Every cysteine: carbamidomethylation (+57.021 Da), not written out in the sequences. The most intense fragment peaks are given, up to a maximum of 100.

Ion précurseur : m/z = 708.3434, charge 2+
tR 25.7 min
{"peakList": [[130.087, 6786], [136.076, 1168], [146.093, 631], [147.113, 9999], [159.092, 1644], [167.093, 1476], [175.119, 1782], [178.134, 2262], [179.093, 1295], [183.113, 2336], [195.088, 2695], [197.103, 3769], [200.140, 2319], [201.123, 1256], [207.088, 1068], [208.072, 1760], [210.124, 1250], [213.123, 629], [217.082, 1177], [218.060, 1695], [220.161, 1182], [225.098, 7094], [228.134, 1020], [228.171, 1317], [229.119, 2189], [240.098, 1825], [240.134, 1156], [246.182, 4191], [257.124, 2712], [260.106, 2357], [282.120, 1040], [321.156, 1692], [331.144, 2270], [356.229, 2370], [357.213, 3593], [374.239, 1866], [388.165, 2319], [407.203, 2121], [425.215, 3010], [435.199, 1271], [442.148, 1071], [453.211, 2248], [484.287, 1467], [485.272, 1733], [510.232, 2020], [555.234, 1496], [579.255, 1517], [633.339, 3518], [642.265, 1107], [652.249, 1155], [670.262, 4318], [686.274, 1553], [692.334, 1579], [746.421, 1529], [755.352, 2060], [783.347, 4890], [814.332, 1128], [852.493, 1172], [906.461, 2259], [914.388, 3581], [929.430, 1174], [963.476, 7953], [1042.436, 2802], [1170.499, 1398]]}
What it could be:
- LDSHGCIMQQVK [high]
Formula: C58H98N18O19S2 | Theoretical neutral mass: 1414.6697 Da | Bonds covered: 9 of 11 | From protein: Alpha-2-macroglobulin (A2M, F6QAD8) | Protein positions: 294-305
Peak annotations:
147.113: y1
246.182: y2
374.239: y3
633.339: y5
746.421: y6
906.461: y7
963.476: y8
229.119: b2
453.211: b4
510.232: b5
670.262: b6
783.347: b7
914.388: b8
1170.499: b10
130.087: y1-NH3
228.171: y2-H2O
356.229: y3-H2O
357.213: y3-NH3
484.287: y4-H2O
485.272: y4-NH3
435.199: b4-H2O
652.249: b6-H2O
201.123: a2
425.215: a4
642.265: a6
755.352: a7
167.093: int. HG-CO
195.088: int. HG
197.103: int. SH-CO
200.140: int. QV-CO
207.088: int. SH-H2O
218.060: int. GC
225.098: int. SH
228.134: int. QV
257.124: int. QQ
260.106: int. MQ
282.120: int. SHG
331.144: int. GCI
388.165: int. MQQ
442.148: int. SHGC

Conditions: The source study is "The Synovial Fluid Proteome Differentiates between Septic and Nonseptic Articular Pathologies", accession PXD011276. Biological source: Equus caballus. The sample: material: synovial fluid; health: osteochondrosis; extract: ProteoMiner low-abundance protein enrichment, on-bead tryptic digest. Proteins were subjected to digestion with trypsin. Mass spectrometer used: Q Exactive.